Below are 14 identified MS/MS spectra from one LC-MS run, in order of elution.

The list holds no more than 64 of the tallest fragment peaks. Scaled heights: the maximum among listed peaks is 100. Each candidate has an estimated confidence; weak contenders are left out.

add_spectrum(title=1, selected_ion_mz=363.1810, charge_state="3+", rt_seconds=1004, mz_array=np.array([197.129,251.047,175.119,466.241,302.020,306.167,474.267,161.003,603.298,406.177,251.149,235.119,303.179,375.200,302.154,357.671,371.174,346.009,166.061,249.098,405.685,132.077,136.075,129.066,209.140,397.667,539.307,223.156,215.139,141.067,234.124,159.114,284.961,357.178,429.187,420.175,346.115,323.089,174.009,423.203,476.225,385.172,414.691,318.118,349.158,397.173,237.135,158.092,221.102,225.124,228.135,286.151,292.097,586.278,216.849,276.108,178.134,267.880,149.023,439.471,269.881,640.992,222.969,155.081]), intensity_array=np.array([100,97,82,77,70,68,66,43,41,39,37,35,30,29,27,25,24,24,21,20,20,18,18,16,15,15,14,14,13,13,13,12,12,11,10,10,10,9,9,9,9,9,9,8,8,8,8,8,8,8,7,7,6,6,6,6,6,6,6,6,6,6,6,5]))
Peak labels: y1 +R (175.119), y2 +Q (303.179), y3 +Y (466.241), y4 +H (603.298), y4^2+ (302.154), y6^2+ +NQ (423.203), b3 +ELN (357.178), y1-NH3 (158.092), y2-NH3 (286.151), y4-NH3 (586.278), y5-NH3^2+ (357.671), y6-NH3^2+ (414.691), b2-H2O (225.124), a2 (215.139), int. QHY (429.187), imm Y (136.075)
Peptide matches:
  ELNQHYQR	99%

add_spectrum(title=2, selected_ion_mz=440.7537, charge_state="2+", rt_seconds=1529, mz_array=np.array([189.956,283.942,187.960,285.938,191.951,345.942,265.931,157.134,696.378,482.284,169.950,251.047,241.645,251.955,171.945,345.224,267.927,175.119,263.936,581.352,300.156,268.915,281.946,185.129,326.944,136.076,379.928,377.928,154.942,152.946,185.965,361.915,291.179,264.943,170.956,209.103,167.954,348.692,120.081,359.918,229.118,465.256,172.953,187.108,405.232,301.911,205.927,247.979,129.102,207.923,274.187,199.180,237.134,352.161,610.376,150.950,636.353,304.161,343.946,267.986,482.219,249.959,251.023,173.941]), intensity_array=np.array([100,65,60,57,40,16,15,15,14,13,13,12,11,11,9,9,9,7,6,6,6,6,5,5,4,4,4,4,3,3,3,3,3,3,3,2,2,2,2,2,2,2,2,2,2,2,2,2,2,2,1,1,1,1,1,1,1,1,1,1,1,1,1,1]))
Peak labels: y1 +R (175.119), y2 +V (274.187), y3 +A (345.224), y4 +H (482.284), y4^2+ (241.645), y5 +V (581.352), y5^2+ (291.179), y6 +D (696.378), y6^2+ (348.692), y7^2+ +L (405.232), b2 +AL (185.129), b3 +D (300.156), b6^2+ +VHA (304.161), y4-NH3 (465.256), a2 (157.134)
Peptide matches:
  ALDVHAVR	99%

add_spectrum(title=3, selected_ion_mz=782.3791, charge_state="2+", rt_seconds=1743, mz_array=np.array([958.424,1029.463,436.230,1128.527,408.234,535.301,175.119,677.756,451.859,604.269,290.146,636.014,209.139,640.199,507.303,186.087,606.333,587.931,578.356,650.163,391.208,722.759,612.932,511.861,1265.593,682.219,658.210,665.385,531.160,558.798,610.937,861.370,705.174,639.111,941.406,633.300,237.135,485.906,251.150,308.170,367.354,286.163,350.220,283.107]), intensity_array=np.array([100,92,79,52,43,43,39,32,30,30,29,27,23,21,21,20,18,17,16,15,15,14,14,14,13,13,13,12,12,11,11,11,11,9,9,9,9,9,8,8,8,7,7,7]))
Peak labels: y1 +R (175.119), y2 +D (290.146), y5 +AQD (604.269), y8 +AAD (861.370), y9 +P (958.424), y10 +A (1029.463), y11 +V (1128.527), y12 +H (1265.593), y12^2+ (633.300), b2 +AN (186.087), b4 +LH (436.230), b5 +V (535.301), b6 +A (606.333), y9-NH3 (941.406), a4 (408.234), a5 (507.303), int. HV-CO (209.139), int. HV (237.135), int. LH (251.150), int. HVA (308.170), int. LHV (350.220)
Peptide matches:
  ANLHVAPAADAQDDR	99%

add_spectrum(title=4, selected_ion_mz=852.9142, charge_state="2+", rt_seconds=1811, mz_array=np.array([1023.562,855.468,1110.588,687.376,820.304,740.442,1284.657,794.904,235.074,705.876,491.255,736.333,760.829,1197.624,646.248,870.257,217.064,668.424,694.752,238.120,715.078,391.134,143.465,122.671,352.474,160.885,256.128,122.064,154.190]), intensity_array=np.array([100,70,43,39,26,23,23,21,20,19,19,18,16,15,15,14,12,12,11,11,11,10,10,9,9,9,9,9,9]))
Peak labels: y4 (491.255), y6 +PV (687.376), y8 +PA (855.468), y10 +PA (1023.562), y11 +S (1110.588), y12 +S (1197.624), y13 +S (1284.657), b3-H2O (256.128), int. SM[+15.9949]-H2O (217.064), int. SM[+15.9949] (235.074)
Peptide matches:
  VSSM[+15.9949]SSSPAPAPVSTQR	90%

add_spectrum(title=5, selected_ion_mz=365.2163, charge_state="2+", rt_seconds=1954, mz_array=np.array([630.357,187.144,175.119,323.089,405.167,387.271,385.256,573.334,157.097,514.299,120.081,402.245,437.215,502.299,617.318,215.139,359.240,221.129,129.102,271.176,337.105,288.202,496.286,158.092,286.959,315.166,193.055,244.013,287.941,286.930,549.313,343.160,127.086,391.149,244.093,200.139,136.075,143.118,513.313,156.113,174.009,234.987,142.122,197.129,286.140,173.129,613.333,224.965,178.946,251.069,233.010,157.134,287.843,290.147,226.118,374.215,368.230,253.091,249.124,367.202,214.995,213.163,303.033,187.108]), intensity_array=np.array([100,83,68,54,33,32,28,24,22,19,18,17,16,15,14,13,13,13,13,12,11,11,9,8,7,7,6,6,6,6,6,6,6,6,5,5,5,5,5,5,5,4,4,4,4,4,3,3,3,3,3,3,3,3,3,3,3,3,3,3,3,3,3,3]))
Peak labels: y1 +R (175.119), y2 +L (288.202), y3 +V (387.271), y4 +D (502.299), y5 +A (573.334), y6 +G (630.357), b2 +VG (157.097), b4 +AD (343.160), y1-NH3 (158.092), y2-NH3 (271.176), y6-NH3 (613.333), a2 (129.102), a3 (200.139), a4 (315.166), int. GAD (244.093), int. ADV (286.140)
Peptide matches:
  VGADVLR	99%

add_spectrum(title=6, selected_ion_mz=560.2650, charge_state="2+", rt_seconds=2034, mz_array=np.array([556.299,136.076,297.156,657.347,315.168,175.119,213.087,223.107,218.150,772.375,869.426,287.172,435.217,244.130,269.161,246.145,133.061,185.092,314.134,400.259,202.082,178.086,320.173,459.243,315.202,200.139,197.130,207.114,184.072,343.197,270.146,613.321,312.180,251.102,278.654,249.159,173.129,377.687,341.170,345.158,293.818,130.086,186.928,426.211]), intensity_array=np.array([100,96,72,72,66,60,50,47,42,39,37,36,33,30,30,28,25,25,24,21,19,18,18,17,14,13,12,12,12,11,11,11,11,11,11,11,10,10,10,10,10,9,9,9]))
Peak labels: y1 +R (175.119), y2 +H (312.180), y3 +F (459.243), y4 +P (556.299), y4^2+ (278.654), y5 +T (657.347), y6 +D (772.375), y7 +P (869.426), y7^2+ (435.217), b2 +YS (251.102), y5-H2O^2+ (320.173), y6-H2O^2+ (377.687), y7-H2O^2+ (426.211), a2 (223.107), int. SP (185.092), int. PD (213.087), int. PDT (314.134), imm Y (136.076)
Peptide matches:
  YSPDTPFHR	99%

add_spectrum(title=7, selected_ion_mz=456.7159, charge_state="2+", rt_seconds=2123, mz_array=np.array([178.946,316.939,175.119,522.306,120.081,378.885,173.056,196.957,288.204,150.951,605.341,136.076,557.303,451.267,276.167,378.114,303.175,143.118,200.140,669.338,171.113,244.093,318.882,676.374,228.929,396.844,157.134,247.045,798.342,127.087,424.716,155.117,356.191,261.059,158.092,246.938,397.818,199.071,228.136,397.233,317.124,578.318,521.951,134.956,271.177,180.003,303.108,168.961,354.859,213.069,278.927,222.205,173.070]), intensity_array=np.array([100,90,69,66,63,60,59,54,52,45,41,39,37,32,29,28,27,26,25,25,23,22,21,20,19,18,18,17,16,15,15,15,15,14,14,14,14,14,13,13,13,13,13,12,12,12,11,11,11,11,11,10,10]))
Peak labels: y1 +R (175.119), y2 +L (288.204), y3 +Y (451.267), y4 +A (522.306), y5 +M[+15.9949] (669.338), b2 +DG (173.056), b3 +A (244.093), y1-NH3 (158.092), y2-NH3 (271.177), y5-CH4SO (605.341), prec-CH4SO^2+ (424.716), imm Y (136.076)
Peptide matches:
  DGAM[+15.9949]AYLR	99%

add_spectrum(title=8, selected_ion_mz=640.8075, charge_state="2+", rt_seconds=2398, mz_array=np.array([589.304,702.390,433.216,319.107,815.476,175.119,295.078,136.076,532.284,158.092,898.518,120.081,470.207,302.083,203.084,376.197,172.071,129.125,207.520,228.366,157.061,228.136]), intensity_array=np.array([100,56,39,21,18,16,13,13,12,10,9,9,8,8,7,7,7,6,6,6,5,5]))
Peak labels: y1 +R (175.119), y4 +GSG (376.197), y5 +G (433.216), y6 +V (532.284), y7 +G (589.304), y8 +I (702.390), y9 +L (815.476), b2 +GN (172.071), b3 +M[+15.9949] (319.107), y1-NH3 (158.092), b3-NH3 (302.083), int. M[+15.9949]M[+15.9949] (295.078)
Peptide matches:
  GNM[+15.9949]M[+15.9949]LIGVGGSGR	99%

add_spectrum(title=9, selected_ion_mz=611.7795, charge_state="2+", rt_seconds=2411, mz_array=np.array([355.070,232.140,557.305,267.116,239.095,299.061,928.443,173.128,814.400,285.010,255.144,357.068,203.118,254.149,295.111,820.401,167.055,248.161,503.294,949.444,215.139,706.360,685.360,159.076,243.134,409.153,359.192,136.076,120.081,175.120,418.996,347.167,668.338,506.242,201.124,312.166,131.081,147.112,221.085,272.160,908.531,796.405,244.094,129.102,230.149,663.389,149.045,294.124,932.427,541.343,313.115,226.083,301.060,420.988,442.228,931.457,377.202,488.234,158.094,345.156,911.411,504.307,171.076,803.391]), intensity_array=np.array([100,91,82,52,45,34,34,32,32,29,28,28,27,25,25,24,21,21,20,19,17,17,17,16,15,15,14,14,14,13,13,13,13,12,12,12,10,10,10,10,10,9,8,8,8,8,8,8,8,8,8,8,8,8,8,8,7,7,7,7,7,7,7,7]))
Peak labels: y1 +R (175.120), y2 +G (232.140), y3 +D (347.167), y5 +PL (557.305), y6 +Q (685.360), y7 +E (814.400), y8 +N (928.443), b2 +M[+15.9949]F (295.111), b3 +N (409.153), y1-NH3 (158.094), y6-NH3 (668.338), y7-H2O (796.405), y8-NH3 (911.411), b3-CH4SO (345.156), a2 (267.116), imm F (120.081)
Peptide matches:
  M[+15.9949]FNEQPLDGR	99%

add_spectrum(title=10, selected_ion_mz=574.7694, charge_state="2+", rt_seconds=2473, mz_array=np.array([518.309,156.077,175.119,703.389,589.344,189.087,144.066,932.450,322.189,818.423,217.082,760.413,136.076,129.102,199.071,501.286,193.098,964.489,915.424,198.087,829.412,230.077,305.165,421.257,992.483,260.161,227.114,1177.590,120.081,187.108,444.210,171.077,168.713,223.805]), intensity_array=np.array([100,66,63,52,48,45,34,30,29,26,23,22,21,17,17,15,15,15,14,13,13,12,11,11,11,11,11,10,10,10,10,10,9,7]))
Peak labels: y1 +R (175.119), y2 +F (322.189), y3 +V (421.257), y4 +P (518.309), y5 +A (589.344), y6 +N (703.389), y7 +D (818.423), y8 +N (932.450), b2 +DT (217.082), y2-NH3 (305.165), y4-NH3 (501.286), y8-NH3 (915.424), b2-H2O (199.071), a2 (189.087), int. ND (230.077), imm F (120.081)
Peptide matches:
  DTNDNAPVFR	99%

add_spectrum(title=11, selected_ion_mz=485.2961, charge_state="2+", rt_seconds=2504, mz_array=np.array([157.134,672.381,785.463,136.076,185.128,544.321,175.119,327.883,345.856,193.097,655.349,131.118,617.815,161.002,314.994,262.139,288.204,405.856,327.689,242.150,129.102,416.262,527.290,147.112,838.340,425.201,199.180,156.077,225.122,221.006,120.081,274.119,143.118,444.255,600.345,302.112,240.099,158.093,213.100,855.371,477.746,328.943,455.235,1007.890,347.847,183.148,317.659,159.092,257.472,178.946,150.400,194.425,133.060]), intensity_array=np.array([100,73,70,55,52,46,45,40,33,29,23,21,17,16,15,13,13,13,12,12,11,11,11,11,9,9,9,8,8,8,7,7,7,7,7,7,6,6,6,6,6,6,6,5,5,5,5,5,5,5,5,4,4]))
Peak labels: y1 +R (175.119), y2 +L (288.204), y3 +Q (416.262), y4 +Q (544.321), y5 +Q (672.381), y6 +L (785.463), b2 +AL (185.128), y1-NH3 (158.093), y4-NH3 (527.290), y5-NH3 (655.349), a2 (157.134), int. LQ (242.150)
Peptide matches:
  ALLQQQLR	99%

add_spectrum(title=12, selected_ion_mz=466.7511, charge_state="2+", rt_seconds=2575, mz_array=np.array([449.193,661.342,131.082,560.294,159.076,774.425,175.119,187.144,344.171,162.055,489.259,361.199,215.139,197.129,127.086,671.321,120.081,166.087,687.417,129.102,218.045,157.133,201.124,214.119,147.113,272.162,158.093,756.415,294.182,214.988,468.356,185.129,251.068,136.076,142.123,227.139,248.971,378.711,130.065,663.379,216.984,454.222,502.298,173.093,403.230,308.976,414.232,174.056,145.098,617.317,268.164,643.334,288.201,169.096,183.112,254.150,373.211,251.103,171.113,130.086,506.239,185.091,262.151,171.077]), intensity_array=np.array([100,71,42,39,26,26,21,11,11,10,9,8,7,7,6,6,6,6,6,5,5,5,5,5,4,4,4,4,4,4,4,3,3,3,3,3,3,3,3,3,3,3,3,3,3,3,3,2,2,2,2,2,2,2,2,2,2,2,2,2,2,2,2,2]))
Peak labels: y1 +R (175.119), y2 +W (361.199), y3 +Q (489.259), y4 +A (560.294), y5 +T (661.342), y6 +L (774.425), b2 +SA (159.076), b3 +L (272.162), b4 +T (373.211), y1-NH3 (158.093), y2-NH3 (344.171), y5-H2O (643.334), y6-H2O (756.415), y6-H2O^2+ (378.711), y7-H2O^2+ (414.232), b3-H2O (254.150), a2 (131.082), int. TA-CO (145.098), int. AL-CO (157.133), int. TA (173.093), int. AL (185.129), int. LT-CO (187.144), int. LT-H2O (197.129), int. LT (215.139)
Peptide matches:
  SALTAQWR	99%

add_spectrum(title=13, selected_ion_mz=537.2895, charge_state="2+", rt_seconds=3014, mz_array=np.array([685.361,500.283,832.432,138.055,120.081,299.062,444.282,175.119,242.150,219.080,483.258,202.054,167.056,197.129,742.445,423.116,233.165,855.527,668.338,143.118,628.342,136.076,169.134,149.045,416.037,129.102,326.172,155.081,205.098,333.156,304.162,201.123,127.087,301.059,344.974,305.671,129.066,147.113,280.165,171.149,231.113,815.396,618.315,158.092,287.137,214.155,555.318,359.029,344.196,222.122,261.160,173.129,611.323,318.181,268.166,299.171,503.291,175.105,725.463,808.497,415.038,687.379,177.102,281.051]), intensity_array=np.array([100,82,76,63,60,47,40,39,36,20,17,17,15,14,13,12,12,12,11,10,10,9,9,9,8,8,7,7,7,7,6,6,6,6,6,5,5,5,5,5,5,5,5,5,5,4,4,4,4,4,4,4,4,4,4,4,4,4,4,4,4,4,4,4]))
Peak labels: y1 +R (175.119), y2 +E (304.162), y4 +PV (500.283), y5 +Q (628.342), y6 +G (685.361), y7 +F (832.432), b2 +AG (129.066), b3 +L (242.150), y1-NH3 (158.092), y2-NH3 (287.137), y4-NH3 (483.258), y5-H2O^2+ (305.671), y6-NH3 (668.338), a3 (214.155), int. PV-CO (169.134), int. FG-CO (177.102), int. PV (197.129), int. FG (205.098), int. LF-CO (233.165), int. LF (261.160), int. GLF (318.181), int. PVE (326.172), int. FGQ (333.156), imm F (120.081)
Peptide matches:
  AGLFGQPVER	99%

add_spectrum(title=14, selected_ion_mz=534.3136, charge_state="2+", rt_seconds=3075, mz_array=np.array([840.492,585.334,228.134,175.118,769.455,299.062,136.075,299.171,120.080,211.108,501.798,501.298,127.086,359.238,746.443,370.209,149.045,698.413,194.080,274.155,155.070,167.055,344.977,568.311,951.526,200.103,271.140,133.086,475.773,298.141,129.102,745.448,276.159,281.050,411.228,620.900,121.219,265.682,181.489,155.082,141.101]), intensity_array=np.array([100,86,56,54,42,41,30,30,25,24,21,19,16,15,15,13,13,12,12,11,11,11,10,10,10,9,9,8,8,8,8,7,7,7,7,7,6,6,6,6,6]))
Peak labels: y1 +R (175.118), y3 +AL (359.238), y5 +PE (585.334), y6 +I (698.413), y7 +A (769.455), y8 +A (840.492), b2 +VQ (228.134), b3 +A (299.171), b4 +A (370.209), y5-NH3 (568.311), y9-NH3 (951.526), y9-H2O^2+ (475.773), b2-NH3 (211.108), int. QA (200.103), int. QAA (271.140), int. PEA (298.141)
Peptide matches:
  VQAAIPEALR	99%

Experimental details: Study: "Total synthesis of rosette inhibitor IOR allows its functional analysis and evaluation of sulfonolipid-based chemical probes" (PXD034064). Digestion was done with trypsin.